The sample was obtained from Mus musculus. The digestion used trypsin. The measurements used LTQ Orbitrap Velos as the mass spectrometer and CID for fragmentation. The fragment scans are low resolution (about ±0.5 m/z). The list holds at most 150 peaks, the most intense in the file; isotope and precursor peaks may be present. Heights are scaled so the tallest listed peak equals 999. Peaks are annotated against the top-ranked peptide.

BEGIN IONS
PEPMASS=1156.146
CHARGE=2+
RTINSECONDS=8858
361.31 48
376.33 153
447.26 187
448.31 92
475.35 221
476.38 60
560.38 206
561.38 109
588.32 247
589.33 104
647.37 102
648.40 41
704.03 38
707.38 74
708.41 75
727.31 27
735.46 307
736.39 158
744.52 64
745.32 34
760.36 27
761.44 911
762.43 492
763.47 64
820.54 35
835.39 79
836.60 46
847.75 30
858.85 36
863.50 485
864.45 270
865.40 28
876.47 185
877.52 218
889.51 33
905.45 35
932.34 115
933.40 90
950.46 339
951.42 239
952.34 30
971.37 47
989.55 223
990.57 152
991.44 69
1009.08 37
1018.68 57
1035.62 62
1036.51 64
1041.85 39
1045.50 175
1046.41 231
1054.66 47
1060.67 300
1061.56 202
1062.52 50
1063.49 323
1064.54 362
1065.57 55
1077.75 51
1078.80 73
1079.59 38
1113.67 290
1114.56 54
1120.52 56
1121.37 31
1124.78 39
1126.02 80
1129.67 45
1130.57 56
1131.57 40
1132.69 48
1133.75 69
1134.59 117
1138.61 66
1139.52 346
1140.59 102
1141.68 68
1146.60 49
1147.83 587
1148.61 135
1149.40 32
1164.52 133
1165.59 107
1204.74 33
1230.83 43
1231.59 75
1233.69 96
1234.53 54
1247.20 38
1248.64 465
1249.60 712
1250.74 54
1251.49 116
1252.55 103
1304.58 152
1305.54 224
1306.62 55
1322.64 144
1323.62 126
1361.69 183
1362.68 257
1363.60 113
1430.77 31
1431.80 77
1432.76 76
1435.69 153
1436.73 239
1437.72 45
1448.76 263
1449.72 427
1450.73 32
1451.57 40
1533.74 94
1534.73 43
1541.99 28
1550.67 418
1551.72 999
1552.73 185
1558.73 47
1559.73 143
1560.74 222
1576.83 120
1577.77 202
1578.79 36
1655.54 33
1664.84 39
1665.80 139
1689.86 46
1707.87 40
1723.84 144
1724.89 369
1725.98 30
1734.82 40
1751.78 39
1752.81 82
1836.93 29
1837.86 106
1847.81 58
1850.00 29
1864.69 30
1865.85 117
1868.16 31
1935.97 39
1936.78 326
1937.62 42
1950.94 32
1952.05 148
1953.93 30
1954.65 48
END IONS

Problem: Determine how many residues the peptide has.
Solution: A total of 17 residues.

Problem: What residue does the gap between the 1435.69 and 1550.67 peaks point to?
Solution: A difference of 114.98 is observed; it matches aspartate (D), residue mass 115.03.

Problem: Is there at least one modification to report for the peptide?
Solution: Yes, it is modified: a TMT 6/10/11-plex tag on the N-terminus and a TMT 6/10/11-plex tag on K17.

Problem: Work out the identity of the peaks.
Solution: y1 376.33 | y4 647.37 | y5 761.44 | y6 876.47 | y7 989.55 | y8 1060.67 | y10 1248.64 | y11 1361.69 | y12 1448.76 | y13 1576.83 | y14 1723.84 | y16 1950.94 | b1 361.31 | b2 475.35 | b3 588.32 | b4 735.46 | b5 863.50 | b6 950.46 | b7 1063.49 | b8 1164.52 | b9 1251.49 | b10 1322.64 | b11 1435.69 | b12 1550.67 | b13 1664.84 | b14 1751.78 | b16 1935.97 | y9-H2O 1129.67 | y9-NH3 1130.57 | y10-NH3 1231.59 | y12-H2O 1430.77 | y12-NH3 1431.80 | y13-NH3 1559.73 | b6-H2O 932.34 | b7-H2O 1045.50 | b7-NH3 1046.41 | b8-H2O 1146.60 | b9-H2O 1233.69 | b10-H2O 1304.58 | b10-NH3 1305.54 | b12-NH3 1533.74 | b14-NH3 1734.82 | a4 707.38 | a5 835.39 | a7 1035.62 | y2 or a2 447.26 | y3 or a3 560.38 | b2 iso1 476.38 | b3 iso1 589.33 | y4 iso1 648.40 | b4 iso1 736.39 | y5 iso1 762.43 | b5 iso1 864.45 | b6 iso1 951.42 | y7 iso1 990.57 | y8 iso1 1061.56 | y9-NH3 iso1 1131.57 | b8 iso1 1165.59 | b9 iso1 1252.55 | b10-NH3 iso1 1306.62 | b10 iso1 1323.62 | y12-NH3 iso1 1432.76 | b12-NH3 iso1 1534.73

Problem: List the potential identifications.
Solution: [TMT6plex]-MNLFQSITSALDNSLAK[TMT6plex] (secure)

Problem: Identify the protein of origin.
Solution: 2-oxoisovalerate dehydrogenase subunit beta, mitochondrial (Bckdhb, Q6P3A8), residues 69 to 85.

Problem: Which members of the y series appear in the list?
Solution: y1, y4, y5, y6, y7, y8, y10, y11, y12, y13, y14 and y16.

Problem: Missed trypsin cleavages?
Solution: No.

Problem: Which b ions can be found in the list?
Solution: b1, b2, b3, b4, b5, b6, b7, b8, b9, b10, b11, b12, b13, b14 and b16.